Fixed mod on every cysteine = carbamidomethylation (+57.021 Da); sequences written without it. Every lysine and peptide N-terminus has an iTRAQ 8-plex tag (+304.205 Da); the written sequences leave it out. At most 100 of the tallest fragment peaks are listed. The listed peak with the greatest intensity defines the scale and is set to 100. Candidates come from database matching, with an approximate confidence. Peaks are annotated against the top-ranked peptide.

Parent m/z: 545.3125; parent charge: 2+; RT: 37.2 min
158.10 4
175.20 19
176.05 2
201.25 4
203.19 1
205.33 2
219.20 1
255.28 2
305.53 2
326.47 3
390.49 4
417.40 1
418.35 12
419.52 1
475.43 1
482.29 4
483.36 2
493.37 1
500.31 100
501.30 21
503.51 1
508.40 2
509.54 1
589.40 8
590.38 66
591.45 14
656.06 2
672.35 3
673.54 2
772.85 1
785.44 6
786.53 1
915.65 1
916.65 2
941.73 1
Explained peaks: 175.20 (y1+), 500.31 (y4+), 672.35 (y6+), 418.35 (b1+), 590.38 (b3+), 158.10 (y1-NH3+), 482.29 (y4-H2O+), 390.49 (a1+), 419.52 (b1+ iso1), 501.30 (y4+ iso1), 591.45 (b3+ iso1)
Match: IGDPLDR
Probability: 95%
Calculated monoisotopic mass: 1088.6133 Da | Matched intensity: 83% | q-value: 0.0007 | From protein: 10-formyltetrahydrofolate dehydrogenase (Aldh1l2, A0A8I5ZRH3) | Residues: 757-763 | Neutral mass: 1088.610 Da

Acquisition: This sample is of Rattus rattus origin. The sample: material: INS-1E insulinoma cells; strain: INS-1E. Peptides were generated by digestion with trypsin. For these measurements the instrument was LTQ Orbitrap Velos and fragmentation was done by CID. Fragment masses are of low resolution, good to about 0.5 m/z.